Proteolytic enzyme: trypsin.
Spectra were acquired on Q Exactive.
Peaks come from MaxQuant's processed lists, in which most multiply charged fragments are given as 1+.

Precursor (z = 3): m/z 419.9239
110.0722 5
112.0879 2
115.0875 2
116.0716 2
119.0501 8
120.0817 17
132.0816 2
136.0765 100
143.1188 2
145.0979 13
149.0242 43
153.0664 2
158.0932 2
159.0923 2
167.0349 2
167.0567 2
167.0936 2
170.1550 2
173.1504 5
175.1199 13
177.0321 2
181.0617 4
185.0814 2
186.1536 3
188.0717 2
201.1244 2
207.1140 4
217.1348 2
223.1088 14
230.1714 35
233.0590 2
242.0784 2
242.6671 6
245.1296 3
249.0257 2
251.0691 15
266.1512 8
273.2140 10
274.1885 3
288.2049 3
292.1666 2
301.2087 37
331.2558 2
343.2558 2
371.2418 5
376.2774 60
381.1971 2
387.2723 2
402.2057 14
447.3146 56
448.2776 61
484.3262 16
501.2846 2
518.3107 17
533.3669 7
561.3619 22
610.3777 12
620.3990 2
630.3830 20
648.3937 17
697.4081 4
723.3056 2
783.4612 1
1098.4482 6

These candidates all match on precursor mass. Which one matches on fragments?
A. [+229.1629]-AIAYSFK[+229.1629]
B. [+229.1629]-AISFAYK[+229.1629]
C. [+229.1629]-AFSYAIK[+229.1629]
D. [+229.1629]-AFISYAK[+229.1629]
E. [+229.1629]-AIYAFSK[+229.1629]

D
Ion types: b and y; matched: 4 for A, 4 for B, 3 for C, 8 for D and 4 for E.

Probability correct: 0.99
Fragment assignments:
| m/z | ion |
|---|---|
| 376.2774 | y1 |
| 447.3146 | y2 |
| 610.3777 | y3 |
| 697.4081 | y4 |
| 301.2087 | b1 |
| 448.2776 | b2 |
| 561.3619 | b3 |
| 648.3937 | b4 |
| 630.3830 | b4-H2O |
| 273.2140 | a1 |
| 533.3669 | a3 |
| 620.3990 | a4 |
| 201.1244 | internal-IS |
| 120.0817 | imm(F) |
| 136.0765 | imm(Y) |
| 230.1714 | cleaved tag |